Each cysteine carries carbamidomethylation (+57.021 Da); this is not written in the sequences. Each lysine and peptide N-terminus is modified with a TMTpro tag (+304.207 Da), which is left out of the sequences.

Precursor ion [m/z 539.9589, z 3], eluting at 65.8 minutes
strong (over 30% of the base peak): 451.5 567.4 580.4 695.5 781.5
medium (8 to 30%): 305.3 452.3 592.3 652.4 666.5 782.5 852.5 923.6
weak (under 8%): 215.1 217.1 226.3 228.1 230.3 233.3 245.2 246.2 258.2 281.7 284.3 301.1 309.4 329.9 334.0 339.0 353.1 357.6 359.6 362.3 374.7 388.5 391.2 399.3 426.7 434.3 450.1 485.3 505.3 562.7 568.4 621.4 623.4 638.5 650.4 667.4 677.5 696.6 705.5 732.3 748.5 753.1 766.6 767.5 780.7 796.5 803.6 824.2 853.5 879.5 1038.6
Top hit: FDVDAADEK (confidence 99%)
Chemical formula: C59[13C]14H114N12[15N]4O24 | Monoisotopic mass: 1616.8543 Da | Share of listed intensity explained: 67% | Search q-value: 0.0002 | From protein: 5'-3' exoribonuclease 2 (XRN2, Q9H0D6) | Residues: 525-533 | Species: Homo sapiens | Precursor neutral mass: 1616.855 Da
Ion assignments: 451.5: y1, 580.4: y2, 695.5: y3, 766.6: y4, 567.4: b2, 666.5: b3, 781.5: b4, 391.2: b4 2+, 852.5: b5, 923.6: b6, 1038.6: b7, 677.5: y3-H2O, 638.5: a3, 568.4: b2 iso1, 667.4: b3 iso1, 696.6: y3 iso1, 767.5: y4 iso1, 782.5: b4 iso1, 853.5: b5 iso1

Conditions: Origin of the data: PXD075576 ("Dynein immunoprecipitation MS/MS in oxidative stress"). Organism(s): Homo sapiens. Proteolytic enzyme: trypsin. The instrument was Orbitrap Eclipse, and the fragmentation method was HCD. Fragment m/z values are accurate only to about 0.5.